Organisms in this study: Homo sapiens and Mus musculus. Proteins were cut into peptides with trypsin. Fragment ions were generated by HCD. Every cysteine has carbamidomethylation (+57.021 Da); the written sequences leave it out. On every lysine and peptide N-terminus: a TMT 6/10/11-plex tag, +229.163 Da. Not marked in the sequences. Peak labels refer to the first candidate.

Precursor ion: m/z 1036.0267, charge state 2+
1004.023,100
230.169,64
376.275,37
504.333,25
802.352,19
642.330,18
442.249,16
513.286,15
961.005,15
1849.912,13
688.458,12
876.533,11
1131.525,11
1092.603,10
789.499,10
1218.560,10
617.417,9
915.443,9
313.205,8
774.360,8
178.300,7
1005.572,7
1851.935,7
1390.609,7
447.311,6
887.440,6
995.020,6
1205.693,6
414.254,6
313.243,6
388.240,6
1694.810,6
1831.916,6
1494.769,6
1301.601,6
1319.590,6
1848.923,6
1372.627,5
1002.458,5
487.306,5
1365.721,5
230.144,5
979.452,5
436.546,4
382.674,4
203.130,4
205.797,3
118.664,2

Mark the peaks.
  376.275 y1 +K
  504.333 y2 +Q
  617.417 y3 +L
  688.458 y4 +A
  789.499 y5 +T
  876.533 y6 +S
  1005.572 y7 +E
  1092.603 y8 +S
  1205.693 y9 +L
  1365.721 y10 +C
  1494.769 y11 +E
  979.452 b6
  487.306 y2-NH3
  442.249 b2-CH4SO
  513.286 b3-CH4SO
  642.330 b4-CH4SO
  915.443 b6-CH4SO
  1319.590 b10-CH4SO
  1004.023 prec-CH4SO²⁺
  230.169 intact tag

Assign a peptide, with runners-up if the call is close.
{"M[Oxidation]EAECLSESTALQK": 0.99}